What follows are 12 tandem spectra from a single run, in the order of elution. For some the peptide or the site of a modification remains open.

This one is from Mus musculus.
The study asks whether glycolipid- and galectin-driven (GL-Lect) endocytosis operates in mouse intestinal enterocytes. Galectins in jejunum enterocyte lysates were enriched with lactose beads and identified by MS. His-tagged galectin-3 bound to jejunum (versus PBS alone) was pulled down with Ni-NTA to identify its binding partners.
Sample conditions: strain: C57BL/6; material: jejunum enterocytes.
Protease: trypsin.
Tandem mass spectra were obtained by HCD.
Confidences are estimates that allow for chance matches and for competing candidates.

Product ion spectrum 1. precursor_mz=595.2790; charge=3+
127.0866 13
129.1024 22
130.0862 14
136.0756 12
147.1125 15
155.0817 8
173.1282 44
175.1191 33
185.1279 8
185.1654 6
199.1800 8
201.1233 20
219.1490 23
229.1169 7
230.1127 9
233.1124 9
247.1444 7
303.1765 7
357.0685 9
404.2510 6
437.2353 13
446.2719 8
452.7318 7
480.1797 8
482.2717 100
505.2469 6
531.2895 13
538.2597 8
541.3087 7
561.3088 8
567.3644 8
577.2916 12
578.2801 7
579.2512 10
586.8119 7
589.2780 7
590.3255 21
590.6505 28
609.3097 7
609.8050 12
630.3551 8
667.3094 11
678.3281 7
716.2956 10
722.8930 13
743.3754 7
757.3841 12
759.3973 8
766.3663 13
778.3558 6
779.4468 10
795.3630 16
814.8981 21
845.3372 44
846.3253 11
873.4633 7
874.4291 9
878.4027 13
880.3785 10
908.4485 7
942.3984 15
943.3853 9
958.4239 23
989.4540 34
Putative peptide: [Acetyl]-GQDHVVSDFSEHGSLK (doubtful, 30%)
Identified fragments: 129.10 = y1-H2O; 147.11 = y1; 130.09 = y1-NH3; 757.38 = y7; 579.25 = b5; 880.38 = b8; 480.18 = b4; 452.73 = y8 2+; 589.28 = precursor-H2O 3+; 541.31 = y5; 404.25 = y4

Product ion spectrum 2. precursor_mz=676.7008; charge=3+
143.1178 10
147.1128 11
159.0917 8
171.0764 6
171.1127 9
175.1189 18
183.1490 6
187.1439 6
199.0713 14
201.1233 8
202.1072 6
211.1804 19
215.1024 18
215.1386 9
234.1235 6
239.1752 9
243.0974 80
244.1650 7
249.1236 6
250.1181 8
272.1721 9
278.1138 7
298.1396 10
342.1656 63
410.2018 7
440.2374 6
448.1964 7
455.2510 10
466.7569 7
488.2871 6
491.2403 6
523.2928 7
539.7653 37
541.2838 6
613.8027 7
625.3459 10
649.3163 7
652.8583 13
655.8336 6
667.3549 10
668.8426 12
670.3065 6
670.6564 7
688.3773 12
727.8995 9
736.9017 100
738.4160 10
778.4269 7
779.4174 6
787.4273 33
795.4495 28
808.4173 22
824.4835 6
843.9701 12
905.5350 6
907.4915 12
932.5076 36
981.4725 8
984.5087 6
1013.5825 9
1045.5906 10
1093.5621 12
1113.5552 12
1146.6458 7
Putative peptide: [Delta:H(2)C(2)]-TDVLTPAGTTIHGLHALER (fairly confident, 85%)
Theoretical neutral mass: 2027.0800 Da
Residues whose order the peaks leave open: T1-D2, G8-T9, G13-L14, A16-E18
Identified fragments: 736.90 = y14 2+; 243.10 = b2; 342.17 = b3; 932.51 = y8; 787.43 = y15 2+; 795.45 = y7; 175.12 = y1; 215.10 = a2; 652.86 = y12 2+; 688.38 = y13 2+; 843.97 = y16 2+; 625.35 = y5; 455.25 = b4; 143.12 = internal-GL-CO; 1045.59 = y9; 727.90 = y14-H2O 2+; 171.11 = internal-GL; 215.14 = internal-LT; 466.76 = y8 2+; 778.43 = y7-NH3; 1146.65 = y10; 187.14 = internal-LT-CO; 488.29 = y4

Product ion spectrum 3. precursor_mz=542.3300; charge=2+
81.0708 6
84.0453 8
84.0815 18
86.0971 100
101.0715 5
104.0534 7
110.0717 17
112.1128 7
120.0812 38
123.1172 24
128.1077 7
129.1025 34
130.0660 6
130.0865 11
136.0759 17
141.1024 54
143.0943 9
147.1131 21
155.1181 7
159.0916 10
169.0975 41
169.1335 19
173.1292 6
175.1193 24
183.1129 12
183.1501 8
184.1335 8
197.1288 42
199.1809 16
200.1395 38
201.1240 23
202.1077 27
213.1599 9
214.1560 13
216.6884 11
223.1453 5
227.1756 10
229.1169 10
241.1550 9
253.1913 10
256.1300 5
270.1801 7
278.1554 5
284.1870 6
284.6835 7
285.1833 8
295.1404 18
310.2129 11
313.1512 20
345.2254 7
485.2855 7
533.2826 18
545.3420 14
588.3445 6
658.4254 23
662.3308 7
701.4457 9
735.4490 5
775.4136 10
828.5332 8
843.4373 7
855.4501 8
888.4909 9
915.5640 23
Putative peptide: [Delta:H(2)C(2)]-AASGLLSIGLR (fairly confident, 85%)
Theoretical neutral mass: 1082.6448 Da
Residues whose order the peaks leave open: A1-A2, S7-I8, G9-L10
Identified fragments: 86.10 = L/I immonium; 141.10 = a2; 169.10 = b2; 175.12 = y1; 658.43 = y6; 915.56 = y9; 313.15 = b4; 295.14 = b4-H2O; 545.34 = y5; 828.53 = y8; 345.23 = y3; 256.13 = b3

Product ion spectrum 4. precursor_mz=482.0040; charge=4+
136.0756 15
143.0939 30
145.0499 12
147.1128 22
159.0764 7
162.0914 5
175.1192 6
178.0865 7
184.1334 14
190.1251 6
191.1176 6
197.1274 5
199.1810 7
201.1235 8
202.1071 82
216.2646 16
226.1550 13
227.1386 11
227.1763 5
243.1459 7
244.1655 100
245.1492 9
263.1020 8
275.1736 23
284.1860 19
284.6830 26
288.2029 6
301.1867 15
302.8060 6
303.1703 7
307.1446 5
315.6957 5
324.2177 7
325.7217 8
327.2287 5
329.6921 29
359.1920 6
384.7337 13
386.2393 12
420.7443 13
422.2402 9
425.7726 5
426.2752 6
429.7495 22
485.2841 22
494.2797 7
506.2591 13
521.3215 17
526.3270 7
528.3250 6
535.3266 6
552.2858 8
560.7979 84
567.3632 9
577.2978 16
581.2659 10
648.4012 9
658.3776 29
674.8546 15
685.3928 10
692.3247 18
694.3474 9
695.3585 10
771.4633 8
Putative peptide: [Delta:H(2)C(2)]-QRPIHLSFDIDAFDPK (fairly confident, 85%)
Theoretical neutral mass: 1923.9843 Da
Residues whose order the peaks leave open: Q1-I4, F8-D9
Identified fragments: 244.17 = y2; 560.80 = b9 2+; 329.69 = b5 2+; 658.38 = b5; 429.75 = b7 2+; 147.11 = y1; 692.32 = y6; 521.32 = b4; 577.30 = y5; 674.85 = b11 2+; 226.16 = y2-H2O; 420.74 = b7-H2O 2+; 506.26 = y4; 227.14 = y2-NH3; 263.10 = internal-FD; 552.29 = b9-NH3 2+; 201.12 = internal-LS; 771.46 = b6; 494.28 = b8-H2O 2+; 359.19 = y3

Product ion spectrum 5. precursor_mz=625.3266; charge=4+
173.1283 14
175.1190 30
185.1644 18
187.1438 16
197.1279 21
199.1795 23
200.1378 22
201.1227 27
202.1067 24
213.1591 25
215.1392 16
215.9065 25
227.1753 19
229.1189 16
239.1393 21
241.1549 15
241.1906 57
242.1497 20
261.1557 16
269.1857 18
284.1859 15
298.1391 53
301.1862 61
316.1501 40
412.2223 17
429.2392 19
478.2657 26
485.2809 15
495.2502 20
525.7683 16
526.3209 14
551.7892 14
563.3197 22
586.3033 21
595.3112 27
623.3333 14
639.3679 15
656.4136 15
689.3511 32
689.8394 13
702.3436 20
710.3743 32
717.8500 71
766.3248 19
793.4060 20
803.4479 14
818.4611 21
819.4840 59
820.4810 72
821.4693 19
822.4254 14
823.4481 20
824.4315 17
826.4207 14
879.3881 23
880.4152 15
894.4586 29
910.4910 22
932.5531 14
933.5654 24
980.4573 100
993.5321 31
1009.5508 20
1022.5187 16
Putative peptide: unassigned

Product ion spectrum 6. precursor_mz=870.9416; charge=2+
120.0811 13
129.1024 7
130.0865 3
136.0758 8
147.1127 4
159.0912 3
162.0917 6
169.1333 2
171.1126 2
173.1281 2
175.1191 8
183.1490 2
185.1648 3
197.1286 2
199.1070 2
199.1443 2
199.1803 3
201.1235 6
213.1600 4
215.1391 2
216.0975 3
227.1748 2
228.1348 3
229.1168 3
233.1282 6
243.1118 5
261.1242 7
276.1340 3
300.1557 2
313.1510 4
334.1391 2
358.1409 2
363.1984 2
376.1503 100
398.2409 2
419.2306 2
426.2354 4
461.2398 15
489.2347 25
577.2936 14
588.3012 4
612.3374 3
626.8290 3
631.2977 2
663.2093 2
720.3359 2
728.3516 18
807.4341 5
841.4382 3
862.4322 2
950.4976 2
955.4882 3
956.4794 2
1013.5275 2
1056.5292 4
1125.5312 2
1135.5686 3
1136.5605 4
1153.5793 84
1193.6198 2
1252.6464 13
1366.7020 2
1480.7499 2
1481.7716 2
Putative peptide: [Acetyl]-FADIVPTNLPHMTSR (fairly confident, 85%)
Theoretical neutral mass: 1739.8665 Da
Residues whose order the peaks leave open: F1-A2, H11-M12, T13-S14
Identified fragments: 376.15 = b3; 1153.58 = y10; 489.23 = b4; 728.35 = y6; 461.24 = a4; 577.29 = y10 2+; 1252.65 = y11; 120.08 = F immonium; 175.12 = y1; 261.12 = b2; 162.09 = a1; 233.13 = a2; 201.12 = internal-DI-CO; 243.11 = b2-H2O; 213.16 = internal-IV; 1136.56 = y10-NH3; 313.15 = internal-PTN; 588.30 = b5; 426.24 = internal-PTNL; 1056.53 = y9; 185.16 = internal-IV-CO; 229.12 = internal-DI; 841.44 = y7; 1135.57 = y10-H2O; 626.83 = y11 2+; 955.49 = y8; 216.10 = internal-TN; 228.13 = internal-NL; 171.11 = internal-PT-CO; 197.13 = internal-VP; 1013.53 = b9; 169.13 = internal-VP-CO; 358.14 = b3-H2O; 1480.75 = y13; 300.16 = internal-ADI; 363.20 = y3; 199.11 = internal-PT; 862.43 = precursor-NH3 2+; 631.30 = y5

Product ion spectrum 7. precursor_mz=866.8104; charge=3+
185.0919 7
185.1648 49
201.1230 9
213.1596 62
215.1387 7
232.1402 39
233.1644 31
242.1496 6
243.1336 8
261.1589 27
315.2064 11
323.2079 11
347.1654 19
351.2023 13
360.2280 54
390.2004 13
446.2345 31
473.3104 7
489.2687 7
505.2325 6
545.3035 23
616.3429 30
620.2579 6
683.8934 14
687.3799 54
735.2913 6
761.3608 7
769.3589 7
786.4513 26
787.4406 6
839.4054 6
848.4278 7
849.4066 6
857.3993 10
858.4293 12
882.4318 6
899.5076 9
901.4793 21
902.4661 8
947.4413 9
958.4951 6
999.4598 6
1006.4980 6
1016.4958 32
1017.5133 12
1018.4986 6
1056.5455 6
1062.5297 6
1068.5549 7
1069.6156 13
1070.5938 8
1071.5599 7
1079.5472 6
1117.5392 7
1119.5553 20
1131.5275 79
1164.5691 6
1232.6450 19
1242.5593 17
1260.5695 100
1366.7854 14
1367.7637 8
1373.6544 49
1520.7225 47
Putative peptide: unassigned

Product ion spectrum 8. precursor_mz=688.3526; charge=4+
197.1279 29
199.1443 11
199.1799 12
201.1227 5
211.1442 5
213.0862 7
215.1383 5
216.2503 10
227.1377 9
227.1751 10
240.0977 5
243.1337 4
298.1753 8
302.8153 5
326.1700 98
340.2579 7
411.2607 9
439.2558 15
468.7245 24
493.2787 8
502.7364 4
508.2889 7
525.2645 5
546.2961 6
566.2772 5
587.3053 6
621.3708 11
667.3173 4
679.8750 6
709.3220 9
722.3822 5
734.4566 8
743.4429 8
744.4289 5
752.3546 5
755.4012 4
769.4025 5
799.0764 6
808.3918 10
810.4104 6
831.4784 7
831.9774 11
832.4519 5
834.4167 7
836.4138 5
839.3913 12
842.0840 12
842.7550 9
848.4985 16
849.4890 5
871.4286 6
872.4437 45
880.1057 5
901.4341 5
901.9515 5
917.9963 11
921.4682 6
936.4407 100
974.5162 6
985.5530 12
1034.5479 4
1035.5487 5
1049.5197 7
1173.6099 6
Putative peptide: [Delta:H(2)C(2)]-ISETEFRDPIYSIGMHNLLAYVR (doubtful, 30%)
Identified fragments: 848.50 = y7; 985.55 = y8; 842.08 = y21 3+; 199.14 = a2; 621.37 = y5; 227.14 = b2; 734.46 = y6; 493.28 = y8 2+; 831.48 = y7-NH3; 508.29 = y4; 799.08 = y20 3+; 587.31 = y10 2+; 1173.61 = y10; 871.43 = b7-H2O; 722.38 = y18 3+; 502.74 = b8 2+

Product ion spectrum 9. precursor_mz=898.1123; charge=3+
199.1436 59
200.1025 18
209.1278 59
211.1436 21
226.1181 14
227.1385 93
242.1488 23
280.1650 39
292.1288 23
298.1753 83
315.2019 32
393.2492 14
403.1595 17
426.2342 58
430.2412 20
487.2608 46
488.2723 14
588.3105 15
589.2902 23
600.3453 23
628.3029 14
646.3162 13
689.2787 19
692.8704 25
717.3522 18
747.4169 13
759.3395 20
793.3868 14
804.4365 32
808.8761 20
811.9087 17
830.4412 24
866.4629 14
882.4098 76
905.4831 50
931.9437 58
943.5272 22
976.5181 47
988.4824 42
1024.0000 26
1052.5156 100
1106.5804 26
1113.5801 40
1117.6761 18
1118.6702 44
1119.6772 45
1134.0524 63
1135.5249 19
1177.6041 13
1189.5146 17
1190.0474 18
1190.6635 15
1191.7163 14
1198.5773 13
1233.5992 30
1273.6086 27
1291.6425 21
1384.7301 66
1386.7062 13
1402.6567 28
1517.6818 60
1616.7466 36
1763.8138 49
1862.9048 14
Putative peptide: [Acetyl]-LAAQYGALVFVDEC[Carbamidomethyl]HATGFLGPTGR (leaning, 65%)
Identified fragments: 1052.52 = y20 2+; 227.14 = b2; 298.18 = b3; 882.41 = y16 2+; 1134.05 = y21 2+; 1517.68 = y14; 199.14 = a2; 209.13 = b2-H2O; 931.94 = y17 2+; 426.23 = b4; 905.48 = y9; 1763.81 = y16; 976.52 = y10; 487.26 = y5; 988.48 = y18 2+; 1113.58 = y11; 280.17 = b3-H2O; 1616.75 = y15; 804.44 = y8; 1233.60 = y23 2+; 1402.66 = y13; 1273.61 = y12; 1024.00 = y19 2+; 830.44 = b8; 589.29 = b5; 242.15 = internal-GAL; 292.13 = internal-QY; 600.35 = y6; 430.24 = y4; 759.34 = y14 2+; 808.88 = y15 2+; 200.10 = internal-AQ; 717.35 = b7; 628.30 = b6-H2O; 1862.90 = y17; 646.32 = b6; 747.42 = y7

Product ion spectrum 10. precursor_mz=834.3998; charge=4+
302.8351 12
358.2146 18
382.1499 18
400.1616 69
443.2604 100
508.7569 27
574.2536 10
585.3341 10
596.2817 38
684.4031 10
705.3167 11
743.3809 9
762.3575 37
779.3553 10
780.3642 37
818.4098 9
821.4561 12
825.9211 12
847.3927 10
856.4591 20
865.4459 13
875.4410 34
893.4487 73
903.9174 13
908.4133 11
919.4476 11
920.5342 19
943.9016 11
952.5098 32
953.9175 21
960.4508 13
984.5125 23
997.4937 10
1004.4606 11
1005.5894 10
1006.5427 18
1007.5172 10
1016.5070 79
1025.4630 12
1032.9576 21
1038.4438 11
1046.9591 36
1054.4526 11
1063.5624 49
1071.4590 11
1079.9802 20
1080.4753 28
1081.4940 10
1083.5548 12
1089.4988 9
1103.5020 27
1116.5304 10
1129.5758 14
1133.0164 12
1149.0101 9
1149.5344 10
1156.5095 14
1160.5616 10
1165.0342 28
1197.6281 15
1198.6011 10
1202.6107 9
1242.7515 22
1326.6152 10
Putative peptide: DFHPVPSIIGINNDEYGWILPTIM[Oxidation]DPAQK with a calcium ion in place of two protons (+37.947 Da) (unlocalised) (fairly confident, 90%)
Identified fragments: 443.26 = y4; 1016.51 = y9; 893.45 = b8; 400.16 = b3; 1063.56 = b10; 596.28 = b5; 780.36 = b7; 762.36 = b7-H2O; 1046.96 = b18 2+; 875.44 = b8-H2O; 952.51 = y9-CH4SO; 1080.48 = y18 2+ isotope; 1165.03 = y20 2+; 508.76 = y9 2+; 1103.50 = b19 2+; 953.92 = b17 2+; 1079.98 = y18 2+; 382.15 = b3-H2O; 1006.54 = b9; 1156.51 = y20-NH3 2+; 1129.58 = y10; 919.45 = y8; 1071.46 = y18-NH3 2+; 705.32 = y6; 1038.44 = b18-NH3 2+; 908.41 = y15 2+; 574.25 = internal-PTIM[Oxidation]D; 743.38 = y13 2+; 818.41 = y7

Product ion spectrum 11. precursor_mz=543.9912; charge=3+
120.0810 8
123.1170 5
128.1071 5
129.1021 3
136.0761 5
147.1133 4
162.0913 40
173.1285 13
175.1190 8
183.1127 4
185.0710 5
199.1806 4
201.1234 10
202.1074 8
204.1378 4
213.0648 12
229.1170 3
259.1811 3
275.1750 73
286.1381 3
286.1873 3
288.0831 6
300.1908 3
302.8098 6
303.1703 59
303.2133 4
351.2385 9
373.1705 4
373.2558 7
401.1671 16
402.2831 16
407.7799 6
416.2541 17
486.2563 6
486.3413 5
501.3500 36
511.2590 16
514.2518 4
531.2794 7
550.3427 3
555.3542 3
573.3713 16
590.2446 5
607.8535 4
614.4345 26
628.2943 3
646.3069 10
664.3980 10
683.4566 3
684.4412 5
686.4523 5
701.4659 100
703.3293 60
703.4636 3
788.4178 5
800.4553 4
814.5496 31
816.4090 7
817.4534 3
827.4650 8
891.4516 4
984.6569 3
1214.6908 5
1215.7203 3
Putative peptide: [Delta:H(2)C(2)]-IYIDDGLISLVVRK (fairly confident, 90%)
Theoretical neutral mass: 1628.9501 Da
Residues whose order the peaks leave open: I1-Y2
Identified fragments: 701.47 = y6; 275.18 = a2; 703.33 = b6; 303.17 = b2; 501.35 = y4; 814.55 = y7; 614.43 = y5; 416.25 = b3; 401.17 = internal-IDDG; 402.28 = y3; 173.13 = internal-IS-CO; 201.12 = internal-IS; 664.40 = y12 2+; 646.31 = b5; 351.24 = y6 2+; 816.41 = b7; 531.28 = b4; 288.08 = internal-DDG; 407.78 = y7 2+; 136.08 = Y immonium; 788.42 = a7; 684.44 = y6-NH3; 303.21 = y2; 147.11 = y1; 183.11 = internal-IS-H2O; 607.85 = y11 2+; 300.19 = internal-SLV; 984.66 = y9; 129.10 = y1-H2O; 229.12 = internal-ID; 683.46 = y6-H2O; 628.29 = b5-H2O; 550.34 = y10 2+; 286.19 = y2-NH3; 286.14 = internal-DGL

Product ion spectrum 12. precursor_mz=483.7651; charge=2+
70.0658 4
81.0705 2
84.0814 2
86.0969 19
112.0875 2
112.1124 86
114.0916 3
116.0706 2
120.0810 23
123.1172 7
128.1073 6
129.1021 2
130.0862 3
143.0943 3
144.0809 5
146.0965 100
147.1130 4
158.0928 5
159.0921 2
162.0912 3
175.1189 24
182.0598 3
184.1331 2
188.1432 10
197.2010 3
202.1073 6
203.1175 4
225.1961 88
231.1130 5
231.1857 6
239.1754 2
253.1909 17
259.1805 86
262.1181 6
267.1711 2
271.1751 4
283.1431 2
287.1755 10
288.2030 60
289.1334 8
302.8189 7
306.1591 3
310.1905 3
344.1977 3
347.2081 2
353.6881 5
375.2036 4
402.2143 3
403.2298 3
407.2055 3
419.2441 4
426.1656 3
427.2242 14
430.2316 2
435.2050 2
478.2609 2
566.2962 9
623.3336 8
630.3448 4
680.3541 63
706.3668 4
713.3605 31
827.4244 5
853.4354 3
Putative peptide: [Delta:H(2)C(2)]-IFGGFLMR (fairly confident, 85%)
Theoretical neutral mass: 965.5157 Da
Residues whose order the peaks leave open: G4-F5
Identified fragments: 112.11 = a1; 259.18 = a2; 680.35 = y6; 175.12 = y1; 120.08 = F immonium; 86.10 = L/I immonium; 287.18 = b2; 623.33 = y5; 289.13 = y2-NH3; 262.12 = internal-FGG; 158.09 = y1-NH3; 827.42 = y7; 419.24 = y3; 375.20 = internal-GGFL; 402.21 = y3-NH3; 306.16 = y2; 344.20 = b3; 112.09 = R-NH3 immonium